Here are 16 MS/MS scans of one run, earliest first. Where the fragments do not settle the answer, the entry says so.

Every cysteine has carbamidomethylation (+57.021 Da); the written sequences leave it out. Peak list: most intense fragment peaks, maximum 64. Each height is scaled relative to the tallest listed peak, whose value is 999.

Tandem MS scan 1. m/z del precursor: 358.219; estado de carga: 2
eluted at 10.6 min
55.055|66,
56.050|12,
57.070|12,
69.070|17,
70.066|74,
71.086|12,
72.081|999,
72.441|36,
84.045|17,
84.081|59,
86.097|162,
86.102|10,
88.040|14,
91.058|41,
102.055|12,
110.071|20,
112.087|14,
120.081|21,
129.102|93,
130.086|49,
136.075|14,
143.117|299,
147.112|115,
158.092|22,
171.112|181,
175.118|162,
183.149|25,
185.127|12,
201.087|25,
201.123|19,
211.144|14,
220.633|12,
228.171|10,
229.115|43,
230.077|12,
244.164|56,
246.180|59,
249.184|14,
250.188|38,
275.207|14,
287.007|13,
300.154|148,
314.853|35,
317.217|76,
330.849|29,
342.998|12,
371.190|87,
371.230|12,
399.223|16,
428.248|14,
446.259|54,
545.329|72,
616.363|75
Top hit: VAVEAVK [98%]
Mods: none; Share of listed intensity explained: 70%; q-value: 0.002; Protein match: Biotin carboxylase (accC, A0A0K2GCB2); Measured neutral mass: 714.423 Da
Ions assigned:
- immonium V, 72.081
- a2, 143.117
- b2, 171.112
- AVE internal, 300.154
- y1, 147.112
- y1-H2O, 129.102
- AVEA internal, 371.190
- y3, 317.217
- y6, 616.363
- y5, 545.329
- y2, 246.180
- immonium K-NH3, 84.081
- y4, 446.259
- y1-NH3, 130.086
- EA internal, 201.087
- immonium E-H2O, 84.045
- b4, 399.223
- y4-H2O, 428.248
- a4, 371.230
- immonium E, 102.055
- y2-H2O, 228.171

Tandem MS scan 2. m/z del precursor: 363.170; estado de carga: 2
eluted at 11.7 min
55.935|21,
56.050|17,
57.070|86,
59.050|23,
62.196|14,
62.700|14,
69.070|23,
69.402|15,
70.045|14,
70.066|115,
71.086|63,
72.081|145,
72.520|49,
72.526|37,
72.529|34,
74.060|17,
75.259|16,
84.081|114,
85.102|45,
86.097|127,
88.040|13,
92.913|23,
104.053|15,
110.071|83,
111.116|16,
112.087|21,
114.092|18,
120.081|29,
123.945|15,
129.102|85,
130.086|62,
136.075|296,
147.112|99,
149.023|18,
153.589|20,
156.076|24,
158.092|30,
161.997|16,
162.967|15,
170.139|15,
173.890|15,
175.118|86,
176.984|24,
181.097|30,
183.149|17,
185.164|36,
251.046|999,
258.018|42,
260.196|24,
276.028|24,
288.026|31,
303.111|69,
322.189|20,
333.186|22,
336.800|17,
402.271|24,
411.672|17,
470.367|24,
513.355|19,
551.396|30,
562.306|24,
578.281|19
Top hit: unknown
Measured neutral mass: 724.325 Da

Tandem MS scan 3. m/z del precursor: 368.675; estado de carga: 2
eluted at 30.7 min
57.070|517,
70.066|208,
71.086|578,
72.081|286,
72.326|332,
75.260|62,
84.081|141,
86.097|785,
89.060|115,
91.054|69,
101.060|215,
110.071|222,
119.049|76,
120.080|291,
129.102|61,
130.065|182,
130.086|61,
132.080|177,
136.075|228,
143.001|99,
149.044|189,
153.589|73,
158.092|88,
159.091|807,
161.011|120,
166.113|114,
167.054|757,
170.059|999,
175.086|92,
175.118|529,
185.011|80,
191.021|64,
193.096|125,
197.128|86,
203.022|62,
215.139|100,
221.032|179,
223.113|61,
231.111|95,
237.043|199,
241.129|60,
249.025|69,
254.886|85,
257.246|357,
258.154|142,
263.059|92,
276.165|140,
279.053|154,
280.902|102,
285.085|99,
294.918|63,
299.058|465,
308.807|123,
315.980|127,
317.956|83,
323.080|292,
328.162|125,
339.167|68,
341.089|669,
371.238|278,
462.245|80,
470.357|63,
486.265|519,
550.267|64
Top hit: unassigned
Measured neutral mass: 735.335 Da

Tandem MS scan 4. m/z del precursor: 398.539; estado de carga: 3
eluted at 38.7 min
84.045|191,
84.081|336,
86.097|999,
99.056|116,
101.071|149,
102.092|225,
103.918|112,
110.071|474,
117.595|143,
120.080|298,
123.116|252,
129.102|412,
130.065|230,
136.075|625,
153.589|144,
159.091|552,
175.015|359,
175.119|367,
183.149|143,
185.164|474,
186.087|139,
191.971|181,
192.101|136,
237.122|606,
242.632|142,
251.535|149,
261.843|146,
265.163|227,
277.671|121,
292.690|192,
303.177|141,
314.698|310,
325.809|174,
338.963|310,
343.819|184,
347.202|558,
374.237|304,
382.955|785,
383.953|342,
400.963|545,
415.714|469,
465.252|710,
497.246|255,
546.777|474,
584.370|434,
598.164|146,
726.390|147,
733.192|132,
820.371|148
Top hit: TYWDRRPTV [75%]
Measured neutral mass: 1192.595 Da
Ions assigned:
- y7²⁺, 465.252
- immonium Y, 136.075
- a2, 237.122
- immonium W, 159.091
- y8²⁺, 546.777
- y5²⁺, 314.698
- y6-NH3, 726.390

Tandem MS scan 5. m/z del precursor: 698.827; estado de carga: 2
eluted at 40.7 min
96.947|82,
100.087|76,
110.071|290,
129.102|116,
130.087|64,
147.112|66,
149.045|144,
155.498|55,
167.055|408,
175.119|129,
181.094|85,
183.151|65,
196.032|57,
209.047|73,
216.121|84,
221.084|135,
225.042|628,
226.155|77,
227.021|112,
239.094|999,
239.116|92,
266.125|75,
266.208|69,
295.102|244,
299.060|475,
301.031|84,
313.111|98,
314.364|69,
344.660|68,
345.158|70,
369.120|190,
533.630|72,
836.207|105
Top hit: no reliable match
Measured neutral mass: 1395.639 Da

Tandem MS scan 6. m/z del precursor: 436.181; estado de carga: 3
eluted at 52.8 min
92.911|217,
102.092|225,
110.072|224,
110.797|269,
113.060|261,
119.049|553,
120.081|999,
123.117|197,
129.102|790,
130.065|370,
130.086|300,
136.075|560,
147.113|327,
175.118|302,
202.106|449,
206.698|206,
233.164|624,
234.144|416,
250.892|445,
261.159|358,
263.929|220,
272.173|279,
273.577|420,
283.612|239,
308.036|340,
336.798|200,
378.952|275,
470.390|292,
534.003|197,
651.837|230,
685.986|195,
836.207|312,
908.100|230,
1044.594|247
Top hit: not identified
Measured neutral mass: 1305.521 Da

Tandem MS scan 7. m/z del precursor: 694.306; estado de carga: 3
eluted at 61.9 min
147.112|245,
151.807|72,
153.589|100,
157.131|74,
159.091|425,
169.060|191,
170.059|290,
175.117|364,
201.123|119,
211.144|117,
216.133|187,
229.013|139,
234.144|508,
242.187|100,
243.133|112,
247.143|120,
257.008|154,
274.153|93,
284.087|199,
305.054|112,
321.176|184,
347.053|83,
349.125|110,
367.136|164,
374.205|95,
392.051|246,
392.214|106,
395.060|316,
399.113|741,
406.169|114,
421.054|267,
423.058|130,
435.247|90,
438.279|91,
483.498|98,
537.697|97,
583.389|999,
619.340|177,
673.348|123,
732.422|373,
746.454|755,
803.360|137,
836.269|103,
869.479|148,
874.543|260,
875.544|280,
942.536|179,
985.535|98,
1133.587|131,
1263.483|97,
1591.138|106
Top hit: unknown
Measured neutral mass: 2079.896 Da

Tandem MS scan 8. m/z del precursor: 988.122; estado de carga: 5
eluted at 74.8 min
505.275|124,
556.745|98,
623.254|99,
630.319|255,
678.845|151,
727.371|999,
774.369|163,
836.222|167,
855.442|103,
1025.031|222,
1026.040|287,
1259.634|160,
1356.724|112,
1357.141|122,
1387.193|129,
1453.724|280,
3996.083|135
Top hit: no reliable match
Measured neutral mass: 4935.574 Da

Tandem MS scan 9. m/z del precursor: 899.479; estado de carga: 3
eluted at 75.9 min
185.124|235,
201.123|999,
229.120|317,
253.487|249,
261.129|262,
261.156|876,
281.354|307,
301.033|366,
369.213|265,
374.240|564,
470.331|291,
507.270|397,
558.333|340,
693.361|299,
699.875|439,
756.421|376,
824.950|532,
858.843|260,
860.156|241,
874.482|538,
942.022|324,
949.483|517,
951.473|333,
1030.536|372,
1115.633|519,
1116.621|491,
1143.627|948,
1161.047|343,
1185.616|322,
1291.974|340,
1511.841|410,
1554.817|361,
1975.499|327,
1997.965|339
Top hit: EVSGIPRPGHIPSAIHVAWNGFLNK [90%]
Mods: none; Share of listed intensity explained: 57%; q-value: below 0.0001; Protein match: Sulfurtransferase (NITMOv2_3597, A0A0K2GGM9); Measured neutral mass: 2695.415 Da
Ions assigned:
- a2, 201.123
- b11, 1143.627
- y2, 261.156
- y3, 374.240
- b17²⁺, 874.482
- b16²⁺, 824.950
- a11, 1115.633
- y8, 949.483
- b14²⁺, 699.875
- b15, 1511.841
- b15²⁺, 756.421
- b10, 1030.536
- y10, 1185.616
- b2, 229.120
- IPSA internal, 369.213

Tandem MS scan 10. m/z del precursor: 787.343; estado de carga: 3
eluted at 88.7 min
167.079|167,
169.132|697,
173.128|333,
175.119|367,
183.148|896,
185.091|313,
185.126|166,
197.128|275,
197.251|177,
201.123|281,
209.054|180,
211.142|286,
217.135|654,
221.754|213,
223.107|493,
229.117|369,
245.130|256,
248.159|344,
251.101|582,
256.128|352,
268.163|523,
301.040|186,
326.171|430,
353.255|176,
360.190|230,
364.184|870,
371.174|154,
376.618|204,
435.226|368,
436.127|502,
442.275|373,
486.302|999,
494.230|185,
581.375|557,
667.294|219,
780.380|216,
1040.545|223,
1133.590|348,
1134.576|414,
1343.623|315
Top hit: unknown
Measured neutral mass: 2359.007 Da

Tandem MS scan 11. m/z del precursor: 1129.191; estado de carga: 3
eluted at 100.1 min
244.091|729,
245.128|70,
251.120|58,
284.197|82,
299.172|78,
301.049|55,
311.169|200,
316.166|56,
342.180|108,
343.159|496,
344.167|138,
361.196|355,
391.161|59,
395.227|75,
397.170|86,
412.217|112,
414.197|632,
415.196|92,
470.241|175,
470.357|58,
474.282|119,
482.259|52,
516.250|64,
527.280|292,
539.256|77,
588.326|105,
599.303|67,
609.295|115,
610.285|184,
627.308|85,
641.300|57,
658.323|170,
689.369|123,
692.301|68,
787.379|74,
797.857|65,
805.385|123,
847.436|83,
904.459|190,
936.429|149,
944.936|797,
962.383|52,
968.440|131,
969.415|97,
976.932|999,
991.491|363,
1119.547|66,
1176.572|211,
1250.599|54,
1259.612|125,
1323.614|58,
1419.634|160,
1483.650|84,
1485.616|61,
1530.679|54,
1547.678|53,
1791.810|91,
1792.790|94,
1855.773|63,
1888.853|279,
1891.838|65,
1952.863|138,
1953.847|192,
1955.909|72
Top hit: unidentified
Measured neutral mass: 3384.551 Da

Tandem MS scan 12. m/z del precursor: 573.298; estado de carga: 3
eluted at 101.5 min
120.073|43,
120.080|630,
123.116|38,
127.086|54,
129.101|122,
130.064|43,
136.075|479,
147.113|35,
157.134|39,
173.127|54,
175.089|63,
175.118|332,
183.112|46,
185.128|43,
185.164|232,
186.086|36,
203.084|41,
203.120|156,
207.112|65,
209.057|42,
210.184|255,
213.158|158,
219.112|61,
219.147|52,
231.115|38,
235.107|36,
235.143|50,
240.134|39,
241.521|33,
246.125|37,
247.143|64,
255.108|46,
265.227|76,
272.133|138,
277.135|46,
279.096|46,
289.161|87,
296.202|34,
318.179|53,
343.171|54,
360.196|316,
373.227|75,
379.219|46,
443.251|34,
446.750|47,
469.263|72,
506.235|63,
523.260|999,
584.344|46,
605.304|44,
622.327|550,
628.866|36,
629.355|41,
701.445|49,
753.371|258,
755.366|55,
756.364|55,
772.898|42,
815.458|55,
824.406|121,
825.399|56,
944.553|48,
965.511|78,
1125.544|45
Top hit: no confident match
Measured neutral mass: 1716.872 Da

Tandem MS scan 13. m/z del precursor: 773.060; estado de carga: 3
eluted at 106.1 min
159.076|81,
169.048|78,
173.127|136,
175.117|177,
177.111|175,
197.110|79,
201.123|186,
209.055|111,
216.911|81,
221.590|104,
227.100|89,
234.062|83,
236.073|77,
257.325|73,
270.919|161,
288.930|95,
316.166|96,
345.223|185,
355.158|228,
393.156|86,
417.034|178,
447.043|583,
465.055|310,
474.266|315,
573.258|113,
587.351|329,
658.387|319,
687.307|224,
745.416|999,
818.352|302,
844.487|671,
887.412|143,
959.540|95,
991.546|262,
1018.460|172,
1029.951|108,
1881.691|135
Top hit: unidentified
Measured neutral mass: 2316.158 Da

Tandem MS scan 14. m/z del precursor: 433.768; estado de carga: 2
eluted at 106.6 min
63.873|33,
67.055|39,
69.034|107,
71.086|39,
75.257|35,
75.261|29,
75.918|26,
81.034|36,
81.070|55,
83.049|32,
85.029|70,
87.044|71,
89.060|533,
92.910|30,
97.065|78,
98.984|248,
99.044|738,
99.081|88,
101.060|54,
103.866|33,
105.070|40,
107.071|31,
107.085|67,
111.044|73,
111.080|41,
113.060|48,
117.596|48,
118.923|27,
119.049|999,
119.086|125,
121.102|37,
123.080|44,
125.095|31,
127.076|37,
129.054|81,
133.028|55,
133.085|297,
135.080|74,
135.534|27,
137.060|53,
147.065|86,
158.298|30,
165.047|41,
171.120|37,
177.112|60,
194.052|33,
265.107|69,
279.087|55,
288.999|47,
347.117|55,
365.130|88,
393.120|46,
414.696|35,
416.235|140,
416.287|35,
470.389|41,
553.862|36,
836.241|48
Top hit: unassigned
Measured neutral mass: 865.521 Da

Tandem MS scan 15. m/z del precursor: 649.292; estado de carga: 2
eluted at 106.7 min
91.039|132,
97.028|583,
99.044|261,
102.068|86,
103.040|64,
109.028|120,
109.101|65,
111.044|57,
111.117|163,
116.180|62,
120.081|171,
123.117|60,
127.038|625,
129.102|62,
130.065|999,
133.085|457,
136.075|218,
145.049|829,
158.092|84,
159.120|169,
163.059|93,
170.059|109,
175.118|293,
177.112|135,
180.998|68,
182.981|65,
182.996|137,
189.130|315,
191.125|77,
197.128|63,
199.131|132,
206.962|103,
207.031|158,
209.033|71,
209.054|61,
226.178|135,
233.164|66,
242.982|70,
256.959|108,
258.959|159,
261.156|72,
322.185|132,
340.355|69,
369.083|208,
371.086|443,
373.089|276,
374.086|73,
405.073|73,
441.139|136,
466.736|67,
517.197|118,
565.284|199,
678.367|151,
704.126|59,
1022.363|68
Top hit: NGADDFLM(ox)KDR [40%]
Measured neutral mass: 1296.569 Da
Ions assigned:
- y1, 175.118
- y4, 565.284
- immonium F, 120.081
- y5, 678.367
- y1-NH3, 158.092

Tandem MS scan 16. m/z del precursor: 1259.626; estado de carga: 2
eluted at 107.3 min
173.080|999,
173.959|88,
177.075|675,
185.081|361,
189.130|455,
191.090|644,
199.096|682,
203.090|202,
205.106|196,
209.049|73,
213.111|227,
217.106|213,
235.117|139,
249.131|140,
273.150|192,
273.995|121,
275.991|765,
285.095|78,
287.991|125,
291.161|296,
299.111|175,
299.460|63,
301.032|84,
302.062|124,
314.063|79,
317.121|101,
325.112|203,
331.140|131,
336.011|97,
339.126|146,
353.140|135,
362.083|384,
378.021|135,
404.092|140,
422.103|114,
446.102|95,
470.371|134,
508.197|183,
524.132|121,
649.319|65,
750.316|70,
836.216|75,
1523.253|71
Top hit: no reliable match
Measured neutral mass: 2517.237 Da

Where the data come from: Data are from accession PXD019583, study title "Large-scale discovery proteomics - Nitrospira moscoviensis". The sample was prepared from Nitrospira moscoviensis. Proteins were subjected to digestion with trypsin. The spectra were recorded on Q Exactive.